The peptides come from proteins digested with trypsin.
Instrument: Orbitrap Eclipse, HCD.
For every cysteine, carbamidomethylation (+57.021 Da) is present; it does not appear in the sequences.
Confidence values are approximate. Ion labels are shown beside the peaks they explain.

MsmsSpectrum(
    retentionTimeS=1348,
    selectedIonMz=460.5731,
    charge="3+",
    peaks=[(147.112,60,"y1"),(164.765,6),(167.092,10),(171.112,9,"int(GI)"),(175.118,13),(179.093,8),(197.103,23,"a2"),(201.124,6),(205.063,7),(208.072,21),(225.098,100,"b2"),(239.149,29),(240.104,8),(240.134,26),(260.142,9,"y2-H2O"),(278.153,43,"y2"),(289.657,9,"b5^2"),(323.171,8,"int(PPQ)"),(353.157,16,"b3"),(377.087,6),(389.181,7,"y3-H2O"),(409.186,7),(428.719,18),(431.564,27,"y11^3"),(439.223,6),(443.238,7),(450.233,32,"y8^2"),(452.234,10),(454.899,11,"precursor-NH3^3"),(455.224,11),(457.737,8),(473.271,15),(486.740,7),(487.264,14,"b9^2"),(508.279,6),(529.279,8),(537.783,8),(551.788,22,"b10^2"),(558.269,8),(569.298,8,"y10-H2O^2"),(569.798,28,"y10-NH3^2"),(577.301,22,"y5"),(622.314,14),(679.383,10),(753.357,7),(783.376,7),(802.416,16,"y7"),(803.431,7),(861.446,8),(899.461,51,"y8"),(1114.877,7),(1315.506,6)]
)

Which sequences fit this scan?
1. SHQKPPQGIEMK - 99%